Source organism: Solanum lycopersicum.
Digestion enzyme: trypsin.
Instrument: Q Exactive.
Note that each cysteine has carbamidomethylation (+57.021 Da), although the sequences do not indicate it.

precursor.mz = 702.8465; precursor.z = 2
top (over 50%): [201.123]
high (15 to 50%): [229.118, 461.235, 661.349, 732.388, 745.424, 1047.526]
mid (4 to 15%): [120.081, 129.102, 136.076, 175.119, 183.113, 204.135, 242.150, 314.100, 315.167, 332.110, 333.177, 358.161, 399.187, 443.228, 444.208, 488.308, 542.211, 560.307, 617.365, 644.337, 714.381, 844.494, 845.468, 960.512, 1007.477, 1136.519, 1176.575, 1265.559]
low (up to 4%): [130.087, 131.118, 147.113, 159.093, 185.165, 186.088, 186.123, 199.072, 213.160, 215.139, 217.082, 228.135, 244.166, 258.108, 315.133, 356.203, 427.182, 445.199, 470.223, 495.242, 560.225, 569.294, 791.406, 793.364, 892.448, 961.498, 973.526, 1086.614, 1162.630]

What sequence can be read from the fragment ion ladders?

The precursor has m/z 702.8465 and charge 2+, which gives a neutral mass of 1403.678 Da.

We read the y series from the C-terminus, starting from water plus a proton (19.018):
y1 147.113: +128.095 = K
y2 204.135: +57.022 = G
y3 333.177: +129.042 = E
y4 461.235: +128.058 = Q
y5 560.307: +99.072 = V
y6 661.349: +101.042 = T
y7 732.388: +71.039 = A
y8 845.468: +113.080 = L/I
y10 1047.526: +202.058 = a gap consistent with A + M, or D + S
y11 1176.575: +129.049 = E
Subtract the last y ion from the whole peptide (MH+): 228.11 = a gap consistent with D + L/I, or E + V, or M + P

b-ion ladder, read starting at the N-terminus, from a single proton (1.007):
b2 229.118: +228.111 = a gap consistent with D + L/I, or E + V, or M + P
b3 358.161: +129.043 = E
b5 560.225: +202.064 = a gap consistent with A + M, or D + S

Together the steps give <gap 228.111>E<gap 202.064>LATVQEGK, with each open stretch written as its mass. L stands for leucine or isoleucine, which have the same mass.

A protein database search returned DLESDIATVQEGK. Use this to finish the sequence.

The gap of 228.111 is DL, calculated 228.111.
The gap of 202.064 is SD, calculated 202.059.
The peptide's calculated mass is 1403.678 Da.

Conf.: high
What each peak is: 201.123 [a2]; 229.118 [b2]; 732.388 [y7]; 1047.526 [y10]; 461.235 [y4]; 661.349 [y6]; 129.102 [y1-H2O]; 358.161 [b3]; 845.468 [y8]; 444.208 [y4-NH3]; 1176.575 [y11]; 560.307 [y5]; 204.135 [y2]; 333.177 [y3]; 332.110 [internal-ESD]; 315.167 [y3-H2O]; 443.228 [y4-H2O]; 714.381 [y7-H2O]; 542.211 [b5-H2O]; 314.100 [internal-ESD-H2O]; 560.225 [b5]; 147.113 [y1]; 258.108 [internal-QE]; 217.082 [internal-ES]; 199.072 [internal-ES-H2O]; 427.182 [b4-H2O]; 130.087 [y1-NH3]; 228.135 [internal-VQ]; 186.123 [y2-H2O]
Probable second peptide in the scan: TRPSTTFTDEEVQELTVR, 3+, precursor 703.69. Ions: 175.119 [y1]; 617.365 [y5]; 644.337 [b6]; 745.424 [y6]; 791.406 [b7]; 844.494 [y7]; 892.448 [b8]; 973.526 [y8]; 1007.477 [b9]; 1136.519 [b10]; 1265.559 [b11]